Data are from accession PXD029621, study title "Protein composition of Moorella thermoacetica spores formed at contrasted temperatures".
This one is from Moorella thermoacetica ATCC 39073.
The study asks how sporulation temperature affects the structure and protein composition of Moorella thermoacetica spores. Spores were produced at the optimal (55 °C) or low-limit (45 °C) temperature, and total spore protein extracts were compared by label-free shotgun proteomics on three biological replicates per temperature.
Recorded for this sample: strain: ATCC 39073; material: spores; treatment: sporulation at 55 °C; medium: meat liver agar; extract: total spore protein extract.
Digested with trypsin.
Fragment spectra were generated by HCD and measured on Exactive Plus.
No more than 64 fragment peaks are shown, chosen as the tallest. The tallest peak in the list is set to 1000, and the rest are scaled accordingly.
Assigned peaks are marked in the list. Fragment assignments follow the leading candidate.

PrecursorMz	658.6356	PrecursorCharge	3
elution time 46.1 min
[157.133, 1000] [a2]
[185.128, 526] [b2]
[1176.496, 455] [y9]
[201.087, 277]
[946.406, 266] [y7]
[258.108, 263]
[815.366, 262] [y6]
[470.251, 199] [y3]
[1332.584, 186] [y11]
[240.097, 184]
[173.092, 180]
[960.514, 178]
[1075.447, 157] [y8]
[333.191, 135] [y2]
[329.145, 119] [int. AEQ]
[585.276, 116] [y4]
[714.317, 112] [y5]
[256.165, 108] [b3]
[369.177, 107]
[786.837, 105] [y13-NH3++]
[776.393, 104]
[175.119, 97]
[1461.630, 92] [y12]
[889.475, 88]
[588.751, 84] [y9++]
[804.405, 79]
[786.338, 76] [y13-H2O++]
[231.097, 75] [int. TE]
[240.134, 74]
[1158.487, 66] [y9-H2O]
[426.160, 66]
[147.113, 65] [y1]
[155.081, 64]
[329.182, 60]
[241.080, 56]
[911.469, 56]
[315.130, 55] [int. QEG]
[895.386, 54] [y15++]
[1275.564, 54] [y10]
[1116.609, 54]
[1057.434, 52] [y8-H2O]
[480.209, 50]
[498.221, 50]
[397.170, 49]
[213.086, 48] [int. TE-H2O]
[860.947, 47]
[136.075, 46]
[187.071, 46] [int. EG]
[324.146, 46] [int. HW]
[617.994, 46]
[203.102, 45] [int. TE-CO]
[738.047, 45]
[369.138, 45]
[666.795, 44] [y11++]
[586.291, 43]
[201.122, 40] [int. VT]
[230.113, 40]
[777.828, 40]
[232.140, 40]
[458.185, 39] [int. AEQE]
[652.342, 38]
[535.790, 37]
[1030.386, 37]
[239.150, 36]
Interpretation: ALAEQEGVTEMTEDHWK (confidence 99%)
Precursor error: +0.7 ppm
Intensity explained: 64%
Cleavages seen: 14 of 16
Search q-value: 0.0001
From protein: DsrC-like protein (Moth_1632, Q2RI05)
Position in protein: 32-48
Residues whose order the peaks leave open: A1-L2, E4-Q5
Probably co-isolated: AEGVAIC[Carbamidomethyl]VEQIK (2+, m/z 658.85): 201.087: b2, 258.108: b3, 776.393: y6, 889.475: y7, 960.514: y8, 1116.609: y10